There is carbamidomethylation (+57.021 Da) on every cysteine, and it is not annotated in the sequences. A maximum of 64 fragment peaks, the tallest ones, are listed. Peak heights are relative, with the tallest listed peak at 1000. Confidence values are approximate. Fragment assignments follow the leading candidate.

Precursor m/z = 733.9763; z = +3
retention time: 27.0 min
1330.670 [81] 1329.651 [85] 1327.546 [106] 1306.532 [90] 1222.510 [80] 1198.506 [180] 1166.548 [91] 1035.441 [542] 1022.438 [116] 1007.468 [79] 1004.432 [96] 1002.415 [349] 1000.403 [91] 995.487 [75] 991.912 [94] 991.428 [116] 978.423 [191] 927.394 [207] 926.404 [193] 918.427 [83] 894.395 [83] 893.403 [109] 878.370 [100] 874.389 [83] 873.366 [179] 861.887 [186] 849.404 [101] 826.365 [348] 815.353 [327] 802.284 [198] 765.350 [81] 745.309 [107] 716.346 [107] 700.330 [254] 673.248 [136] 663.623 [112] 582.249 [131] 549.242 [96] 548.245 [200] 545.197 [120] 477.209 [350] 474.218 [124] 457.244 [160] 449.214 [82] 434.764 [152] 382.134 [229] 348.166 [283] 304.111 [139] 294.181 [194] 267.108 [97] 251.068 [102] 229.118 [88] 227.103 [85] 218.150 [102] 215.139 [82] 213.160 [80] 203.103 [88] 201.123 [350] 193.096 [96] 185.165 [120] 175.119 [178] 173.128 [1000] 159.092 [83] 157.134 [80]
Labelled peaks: {"294.18": "y2", "457.24": "y3", "700.33": "y5", "815.35": "y6", "978.42": "y7", "1035.44": "y8", "1198.51": "y9", "1327.55": "y10", "878.37": "y13++", "1000.40": "y15++", "201.12": "b2", "582.25": "b5", "745.31": "b6", "873.37": "b7", "1002.42": "b8", "1222.51": "b10", "173.13": "a2", "267.11": "int. EH", "382.13": "int. DEH", "545.20": "int. DEHY"}
Candidate sequences:
1. TVDEHYQEYGYDNEYFK - almost certain, 99%
Modifications: none; Formula: C100H130N22O35; Monoisotopic mass: 2198.9069 Da; Mass error: +0.1 ppm; Share of listed intensity explained: 46%; Cleavages seen: 12 of 16; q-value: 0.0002; Observed mass: 2198.907 Da; Order not fixed by the main ion series: T1-V2, D3-E4, N13-E14, F16-K17

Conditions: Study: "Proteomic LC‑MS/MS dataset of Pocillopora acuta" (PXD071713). The biological material was derived from Pocillopora acuta. Sample conditions: material: whole larvae (pool of 10); time: stage 4 settler. Digestion was done with trypsin. Acquired on Q Exactive HF with HCD.